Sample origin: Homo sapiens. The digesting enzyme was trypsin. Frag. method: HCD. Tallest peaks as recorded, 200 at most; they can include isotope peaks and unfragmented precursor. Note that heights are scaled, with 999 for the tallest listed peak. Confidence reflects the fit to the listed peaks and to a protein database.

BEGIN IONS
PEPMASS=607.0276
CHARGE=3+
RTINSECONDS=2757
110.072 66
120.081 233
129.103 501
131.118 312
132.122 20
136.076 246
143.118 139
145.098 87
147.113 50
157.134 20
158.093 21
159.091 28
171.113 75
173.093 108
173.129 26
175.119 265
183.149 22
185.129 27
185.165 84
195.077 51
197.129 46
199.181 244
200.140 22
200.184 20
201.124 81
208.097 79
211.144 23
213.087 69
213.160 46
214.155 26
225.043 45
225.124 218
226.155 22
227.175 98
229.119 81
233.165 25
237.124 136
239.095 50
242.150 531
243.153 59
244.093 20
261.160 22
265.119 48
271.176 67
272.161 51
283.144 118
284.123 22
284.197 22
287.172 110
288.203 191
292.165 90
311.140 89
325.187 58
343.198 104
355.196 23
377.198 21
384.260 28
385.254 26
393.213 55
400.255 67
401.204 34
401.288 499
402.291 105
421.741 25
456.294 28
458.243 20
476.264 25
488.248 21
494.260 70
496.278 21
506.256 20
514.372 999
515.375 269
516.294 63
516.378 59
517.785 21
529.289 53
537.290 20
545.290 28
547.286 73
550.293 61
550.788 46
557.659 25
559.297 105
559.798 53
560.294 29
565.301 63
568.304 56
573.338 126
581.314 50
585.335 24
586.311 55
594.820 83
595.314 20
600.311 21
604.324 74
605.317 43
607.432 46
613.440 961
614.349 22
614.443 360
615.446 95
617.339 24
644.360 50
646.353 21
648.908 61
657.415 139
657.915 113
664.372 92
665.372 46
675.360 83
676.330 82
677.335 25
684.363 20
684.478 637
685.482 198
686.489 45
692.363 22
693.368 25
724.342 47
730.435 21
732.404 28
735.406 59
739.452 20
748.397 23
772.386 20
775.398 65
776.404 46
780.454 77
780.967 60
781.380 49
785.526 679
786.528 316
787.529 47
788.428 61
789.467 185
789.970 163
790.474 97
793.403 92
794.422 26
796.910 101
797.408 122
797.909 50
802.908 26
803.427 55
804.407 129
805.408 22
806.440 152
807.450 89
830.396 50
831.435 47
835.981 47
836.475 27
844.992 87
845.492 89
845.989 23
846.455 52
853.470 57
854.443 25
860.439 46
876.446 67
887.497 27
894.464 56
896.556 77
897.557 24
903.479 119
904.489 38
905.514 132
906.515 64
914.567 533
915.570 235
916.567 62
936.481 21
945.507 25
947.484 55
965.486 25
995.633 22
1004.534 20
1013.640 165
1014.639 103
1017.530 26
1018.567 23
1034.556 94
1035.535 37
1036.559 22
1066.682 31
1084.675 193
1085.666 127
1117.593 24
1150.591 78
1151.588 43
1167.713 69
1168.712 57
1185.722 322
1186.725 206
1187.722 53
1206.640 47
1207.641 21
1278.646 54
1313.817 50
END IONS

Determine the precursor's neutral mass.
1818.061 Da; that is (m/z − 1.00728) times 3.

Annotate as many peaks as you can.
175.119 y1+ +R | 288.203 y2+ +L | 401.288 y3+ +L | 514.372 y4+ +L | 613.440 y5+ +V | 684.478 y6+ +A | 785.526 y7+ +T | 914.567 y8+ +E | 1013.640 y9+ +V | 1084.675 y10+ +A | 1185.722 y11+ +T | 1313.817 y12+ +K | 657.415 y12++ | 789.467 y14++ +TY | 242.150 b2+ +LQ | 343.198 b3+ +T | 735.406 b6+ +YKT | 806.440 b7+ +A | 905.514 b8+ +V | 1034.556 b9+ +E | 517.785 b9++ | 568.304 b10++ +T | 1206.640 b11+ +A | 158.093 y1-NH3+ | 271.176 y2-NH3+ | 384.260 y3-NH3+ | 896.556 y8-H2O+ | 995.633 y9-H2O+ | 1167.713 y11-H2O+ | 730.435 y13-NH3++ | 844.992 y15-NH3++ | 225.124 b2-NH3+ | 325.187 b3-H2O+ | 488.248 b4-H2O+ | 788.428 b7-H2O+ | 887.497 b8-H2O+ | 1017.530 b9-NH3+ | 1117.593 b10-H2O+ | 559.297 b10-H2O++ | 594.820 b11-H2O++ | 595.314 b11-NH3++ | 214.155 a2+ | 143.118 AV-CO internal | 145.098 TA-CO internal | 171.113 AV internal | 173.093 TA internal | 185.165 VL-CO internal | 199.181 LL-CO internal | 201.124 VE-CO internal | 213.160 VL internal | 227.175 LL internal | 229.119 VE internal | 237.124 TY-CO internal | 265.119 TY internal | 272.161 TAV internal | 284.197 AVL internal | 292.165 YK internal | 393.213 TYK internal | 400.255 KTAV internal | 401.204 TAVE internal | 494.260 TYKT internal | 136.076 Y immonium | 200.184 LL-CO internal isotope | 243.153 b2+ isotope | 402.291 y3+ isotope | 515.375 y4+ isotope | 516.378 y4+ 2nd isotope | 559.798 b10-H2O++ isotope | 614.443 y5+ isotope | 615.446 y5+ 2nd isotope | 657.915 y12++ isotope | 685.482 y6+ isotope | 686.489 y6+ 2nd isotope | 786.528 y7+ isotope | 787.529 y7+ 2nd isotope | 789.970 y14++ isotope | 790.474 y14++ 2nd isotope | 807.450 b7+ isotope | 845.492 y15-NH3++ isotope | 845.989 y15-NH3++ 2nd isotope | 897.557 y8-H2O+ isotope | 906.515 b8+ isotope | 915.570 y8+ isotope | 916.567 y8+ 2nd isotope | 1014.639 y9+ isotope | 1168.712 y11-H2O+ isotope | 1186.725 y11+ isotope | 1187.722 y11+ 2nd isotope | 1207.641 b11+ isotope

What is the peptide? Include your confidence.
LQTYKTAVETAVLLLR - very high, 99%

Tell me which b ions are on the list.
b2, b3, b6, b7, b8, b9, b10 and b11.

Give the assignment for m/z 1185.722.
m/z: 1185.722 | Ion: y11+ | Description: the last 11 residues (TAVETAVLLLR), charge 1+

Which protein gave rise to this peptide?
T-complex protein 1 subunit gamma (CCT3, P49368), residues 503 to 518.

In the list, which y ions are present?
y1, y2, y3, y4, y5, y6, y7, y8, y9, y10, y11, y12 and y14.